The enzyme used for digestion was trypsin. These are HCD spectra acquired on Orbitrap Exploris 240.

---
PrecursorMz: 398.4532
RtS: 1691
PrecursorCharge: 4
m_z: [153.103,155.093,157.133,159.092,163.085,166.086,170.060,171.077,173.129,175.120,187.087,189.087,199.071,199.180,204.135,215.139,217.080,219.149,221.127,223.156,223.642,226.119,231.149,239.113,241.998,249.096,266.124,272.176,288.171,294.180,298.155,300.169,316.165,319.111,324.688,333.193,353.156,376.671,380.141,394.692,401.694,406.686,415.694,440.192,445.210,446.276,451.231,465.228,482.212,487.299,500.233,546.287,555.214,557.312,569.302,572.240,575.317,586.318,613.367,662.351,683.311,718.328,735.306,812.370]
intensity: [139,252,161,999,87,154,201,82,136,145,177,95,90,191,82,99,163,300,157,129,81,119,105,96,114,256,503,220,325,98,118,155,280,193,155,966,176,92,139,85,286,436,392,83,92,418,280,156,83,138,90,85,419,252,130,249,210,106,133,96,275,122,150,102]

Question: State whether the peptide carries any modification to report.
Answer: None.

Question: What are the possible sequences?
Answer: HQSSDKFVSELWK
Confidence in the match: confident, 99%

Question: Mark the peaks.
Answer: 333.193 = y2 | 446.276 = y3 | 223.642 = y3++ | 575.317 = y4 | 662.351 = y5 | 266.124 = b2 | 353.156 = b3 | 440.192 = b4 | 555.214 = b5 | 683.311 = b6 | 415.694 = b7++ | 465.228 = b8++ | 316.165 = y2-NH3 | 557.312 = y4-H2O | 249.096 = b2-NH3 | 812.370 = b7-H2O | 406.686 = b7-H2O++ | 500.233 = b9-NH3++ | 189.087 = internal SE-CO | 199.071 = internal SE-H2O | 217.080 = internal SE | 272.176 = internal LW-CO | 300.169 = internal LW | 159.092 = immonium W

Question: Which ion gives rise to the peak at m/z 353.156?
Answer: It is b3 at m/z 353.156: the first 3 residues (HQS), charge 1+.

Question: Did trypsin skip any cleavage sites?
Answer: 1 in total, after K6.